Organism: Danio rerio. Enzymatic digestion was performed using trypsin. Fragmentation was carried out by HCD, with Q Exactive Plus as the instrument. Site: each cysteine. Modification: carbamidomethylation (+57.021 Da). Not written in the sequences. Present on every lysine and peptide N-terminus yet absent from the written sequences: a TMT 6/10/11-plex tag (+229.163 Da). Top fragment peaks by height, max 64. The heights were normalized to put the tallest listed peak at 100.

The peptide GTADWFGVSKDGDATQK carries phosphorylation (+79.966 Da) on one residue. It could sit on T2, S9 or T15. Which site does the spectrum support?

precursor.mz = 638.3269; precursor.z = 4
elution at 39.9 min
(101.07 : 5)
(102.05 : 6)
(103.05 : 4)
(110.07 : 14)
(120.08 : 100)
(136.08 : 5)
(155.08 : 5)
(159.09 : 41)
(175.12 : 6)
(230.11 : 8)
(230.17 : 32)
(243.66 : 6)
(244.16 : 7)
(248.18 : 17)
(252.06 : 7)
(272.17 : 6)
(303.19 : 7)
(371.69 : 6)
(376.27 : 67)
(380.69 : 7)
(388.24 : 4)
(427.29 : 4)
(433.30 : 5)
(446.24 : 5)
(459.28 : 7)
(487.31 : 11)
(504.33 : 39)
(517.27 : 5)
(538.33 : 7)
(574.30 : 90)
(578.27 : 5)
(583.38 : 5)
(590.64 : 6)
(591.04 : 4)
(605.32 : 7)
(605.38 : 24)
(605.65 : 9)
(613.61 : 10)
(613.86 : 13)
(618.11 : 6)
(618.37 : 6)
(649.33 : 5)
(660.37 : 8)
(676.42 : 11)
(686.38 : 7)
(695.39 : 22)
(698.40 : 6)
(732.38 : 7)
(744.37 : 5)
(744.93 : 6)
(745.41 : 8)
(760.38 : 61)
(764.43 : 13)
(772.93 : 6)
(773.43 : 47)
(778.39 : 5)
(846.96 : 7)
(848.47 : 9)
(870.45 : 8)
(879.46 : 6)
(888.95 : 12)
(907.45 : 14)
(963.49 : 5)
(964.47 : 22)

S9 is the modified position, so the peptide reads GTADWFGVS(+79.97)KDGDATQK. The ions y3 at 605.38, y4 at 676.42 and y6 at 848.47 fit S9 and not T15. The assignment to S9 agrees with b4 at 574.30, b5 at 760.38 and b6 at 907.45, while the assignment to T2 does not.

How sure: 99%
Fragment ions:
| m/z | ion |
|---|---|
| 376.27 | y1 |
| 504.33 | y2 |
| 605.38 | y3 |
| 303.19 | y3++ |
| 676.42 | y4 |
| 848.47 | y6 |
| 963.49 | y7 |
| 744.37 | y9++ |
| 388.24 | b2 |
| 459.28 | b3 |
| 574.30 | b4 |
| 760.38 | b5 |
| 907.45 | b6 |
| 964.47 | b7 |
| 487.31 | y2-NH3 |
| 244.16 | y2-NH3++ |
| 773.43 | y5-H2O |
| 695.39 | y9-H3PO4++ |
| 744.93 | y10-H3PO4++ |
| 846.96 | y12-H3PO4++ |
| 745.41 | b10-H3PO4++ |
| 888.95 | b13-H3PO4++ |
| 732.38 | a5 |
| 879.46 | a6 |
| 230.11 | internal TQ |
| 101.07 | imm(Q) |
| 120.08 | imm(F) |
| 159.09 | imm(W) |
| 230.17 | tag ion |